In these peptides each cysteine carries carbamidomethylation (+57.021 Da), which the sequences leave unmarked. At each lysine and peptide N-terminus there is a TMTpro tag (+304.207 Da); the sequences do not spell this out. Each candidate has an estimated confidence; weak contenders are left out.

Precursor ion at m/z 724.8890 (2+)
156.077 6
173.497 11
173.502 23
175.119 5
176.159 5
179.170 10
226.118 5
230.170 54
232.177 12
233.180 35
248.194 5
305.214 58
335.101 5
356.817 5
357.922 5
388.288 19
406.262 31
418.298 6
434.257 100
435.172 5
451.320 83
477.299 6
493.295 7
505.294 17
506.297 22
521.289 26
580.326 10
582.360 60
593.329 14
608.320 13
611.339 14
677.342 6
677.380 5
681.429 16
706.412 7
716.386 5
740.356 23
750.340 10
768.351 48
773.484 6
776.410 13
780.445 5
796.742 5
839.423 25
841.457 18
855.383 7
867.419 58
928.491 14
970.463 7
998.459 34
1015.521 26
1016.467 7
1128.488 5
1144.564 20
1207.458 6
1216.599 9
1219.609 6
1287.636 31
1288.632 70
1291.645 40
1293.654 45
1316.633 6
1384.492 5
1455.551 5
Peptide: ESSCVMK
Est. probability: 0.99
PTMs: only the fixed ones
Chemical formula: C48[13C]14H107N11[15N]4O19S2
Error: -1.8 ppm
Backbone bonds with an ion: 6 of 6
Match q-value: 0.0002
From protein: Voltage-dependent calcium channel subunit alpha-2/delta-2 (Cacna2d2, Q8CFG6)
Protein positions: 1014-1020
Taxon: Rattus norvegicus
Neutral mass: 1447.763 Da
Ions assigned: b1 434.257 | y1 451.320 | y2 582.360 | intact tag 305.214 | b5 867.419 | b4 768.351 | b6 998.459 | a1 406.262 | y6 1015.521 | b2 521.289 | a5 839.423 | a4 740.356 | y4 841.457 | y3 681.429 | y5 928.491 | b3 608.320 | b4-18 750.340 | a3 580.326 | a2 493.295 | a6 970.463 | int. SSC 335.101

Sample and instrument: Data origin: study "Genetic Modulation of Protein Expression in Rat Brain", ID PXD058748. The sample derives from Rattus norvegicus. Conditions of this sample: material: whole brain. Digestion of the proteins employed trypsin. Data were collected with HCD fragmentation on Orbitrap Fusion.